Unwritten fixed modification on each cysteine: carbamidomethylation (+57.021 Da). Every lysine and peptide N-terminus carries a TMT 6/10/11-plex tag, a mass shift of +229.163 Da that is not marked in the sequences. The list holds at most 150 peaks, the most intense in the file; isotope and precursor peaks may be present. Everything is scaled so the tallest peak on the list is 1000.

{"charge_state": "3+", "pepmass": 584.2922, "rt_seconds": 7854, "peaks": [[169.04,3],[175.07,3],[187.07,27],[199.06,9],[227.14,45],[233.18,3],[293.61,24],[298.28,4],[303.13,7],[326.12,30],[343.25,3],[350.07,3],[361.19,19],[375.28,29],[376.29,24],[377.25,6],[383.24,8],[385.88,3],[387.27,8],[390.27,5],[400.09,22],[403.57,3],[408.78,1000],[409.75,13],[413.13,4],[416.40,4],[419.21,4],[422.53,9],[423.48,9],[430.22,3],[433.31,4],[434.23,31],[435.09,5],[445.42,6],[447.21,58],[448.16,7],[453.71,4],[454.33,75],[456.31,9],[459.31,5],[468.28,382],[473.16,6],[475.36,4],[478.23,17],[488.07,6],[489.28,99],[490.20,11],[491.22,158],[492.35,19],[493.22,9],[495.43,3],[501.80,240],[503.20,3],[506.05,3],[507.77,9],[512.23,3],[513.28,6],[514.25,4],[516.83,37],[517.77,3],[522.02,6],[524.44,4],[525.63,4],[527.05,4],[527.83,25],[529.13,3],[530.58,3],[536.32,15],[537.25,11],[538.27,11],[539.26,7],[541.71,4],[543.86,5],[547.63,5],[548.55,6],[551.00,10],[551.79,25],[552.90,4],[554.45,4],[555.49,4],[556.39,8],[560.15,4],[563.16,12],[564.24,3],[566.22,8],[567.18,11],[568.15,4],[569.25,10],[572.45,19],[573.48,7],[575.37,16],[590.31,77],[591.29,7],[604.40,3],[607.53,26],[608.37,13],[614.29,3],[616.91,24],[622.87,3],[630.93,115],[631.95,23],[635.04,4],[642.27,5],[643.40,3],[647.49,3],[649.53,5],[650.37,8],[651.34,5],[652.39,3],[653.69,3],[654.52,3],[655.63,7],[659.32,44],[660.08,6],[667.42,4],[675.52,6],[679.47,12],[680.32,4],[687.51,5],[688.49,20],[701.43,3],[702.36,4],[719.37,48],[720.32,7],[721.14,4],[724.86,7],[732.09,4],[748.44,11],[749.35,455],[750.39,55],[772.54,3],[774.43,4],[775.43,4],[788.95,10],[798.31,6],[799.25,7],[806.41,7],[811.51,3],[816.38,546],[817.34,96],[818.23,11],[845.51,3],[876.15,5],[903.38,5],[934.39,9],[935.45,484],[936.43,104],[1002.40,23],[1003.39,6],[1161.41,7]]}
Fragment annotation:
- y(3) +MQR, 434.23
- y(4) +G, 491.22
- y(5) +V, 590.31
- y(6) +E, 719.37
- y(7) +P, 816.38
- y(7)(2+), 408.78
- y(8) +W, 1002.40
- y(8)(2+), 501.80
- b(2) +CV, 489.28
- b(4) +PY, 749.35
- b(4)(2+), 375.28
- b(5) +W, 935.45
- b(5)(2+), 468.28
- b(6)(2+) +P, 516.83
- b(8)(2+) +EV, 630.93
- b(9)(2+) +G, 659.32
- y(3) 13C, 435.09
- b(2) 13C, 490.20
- y(4) 13C, 492.35
- y(5) 13C, 591.29
- y(6) 13C, 720.32
- b(4) 13C, 750.39
- y(7) 13C, 817.34
- b(5) 13C, 936.43
- y(8) 13C, 1003.39
Shortlist:
#1 CVPYWPEVGMQR	very high
Elemental formula: C76[13C]4H120N19[15N]O20S2
Bonds covered: 7 of 11
Order not shown by the fragments: C1-V2, P3-Y4, M10-R12

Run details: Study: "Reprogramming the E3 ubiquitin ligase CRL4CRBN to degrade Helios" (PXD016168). The sample was prepared from Homo sapiens. Experimental condition: run type: fraction series; strain: Jurkat; material: cells; health: T-cell acute lymphoblastic leukemia cell line; time: 4 hours; tmt channels: vehicle (DMSO) x3, ALV1 1 µM, ALV2 1 µM; fraction: 2. Peptides were generated by digestion with trypsin. Instrument used: Orbitrap Fusion Lumos. Fragmentation used: CID. The fragment scans are low resolution (about ±0.5 m/z).